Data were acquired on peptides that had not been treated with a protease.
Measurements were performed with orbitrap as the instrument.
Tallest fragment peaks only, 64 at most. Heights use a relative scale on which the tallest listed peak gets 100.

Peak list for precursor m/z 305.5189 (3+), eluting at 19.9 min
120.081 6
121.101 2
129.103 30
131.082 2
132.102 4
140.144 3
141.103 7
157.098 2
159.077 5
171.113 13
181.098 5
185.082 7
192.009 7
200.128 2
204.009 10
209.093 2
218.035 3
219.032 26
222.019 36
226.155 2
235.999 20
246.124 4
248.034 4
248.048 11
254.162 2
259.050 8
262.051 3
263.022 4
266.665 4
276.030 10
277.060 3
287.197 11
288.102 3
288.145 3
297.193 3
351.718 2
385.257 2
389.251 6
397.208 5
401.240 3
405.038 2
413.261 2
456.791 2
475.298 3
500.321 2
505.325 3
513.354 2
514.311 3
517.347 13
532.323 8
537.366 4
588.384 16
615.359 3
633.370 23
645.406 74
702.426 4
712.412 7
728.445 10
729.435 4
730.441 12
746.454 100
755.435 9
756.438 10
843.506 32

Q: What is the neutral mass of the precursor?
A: 913.535 Da, calculated as (m/z − 1.00728) × 3.

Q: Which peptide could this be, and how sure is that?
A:
* APTGAKRTL, probability 0.99

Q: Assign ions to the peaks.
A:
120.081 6 ?
121.101 2 ?
129.103 30 ?
131.082 2 int. TG-CO
132.102 4 y1
140.144 3 ?
141.103 7 a2
157.098 2 ?
159.077 5 int. TG
171.113 13 ?
181.098 5 ?
185.082 7 ?
192.009 7 ?
200.128 2 ?
204.009 10 ?
209.093 2 ?
218.035 3 ?
219.032 26 ?
222.019 36 ?
226.155 2 ?
235.999 20 ?
246.124 4 ?
248.034 4 ?
248.048 11 ?
254.162 2 ?
259.050 8 ?
262.051 3 ?
263.022 4 ?
266.665 4 ?
276.030 10 ?
277.060 3 ?
287.197 11 ?
288.102 3 ?
288.145 3 ?
297.193 3 ?
351.718 2 ?
385.257 2 ?
389.251 6 y3
397.208 5 ?
401.240 3 ?
405.038 2 ?
413.261 2 int. GAKR
456.791 2 ?
475.298 3 ?
500.321 2 y4-NH3
505.325 3 ?
513.354 2 ?
514.311 3 ?
517.347 13 y4
532.323 8 ?
537.366 4 ?
588.384 16 y5
615.359 3 ?
633.370 23 ?
645.406 74 y6
702.426 4 ?
712.412 7 ?
728.445 10 y7-H2O
729.435 4 ?
730.441 12 ?
746.454 100 y7
755.435 9 ?
756.438 10 ?
843.506 32 y8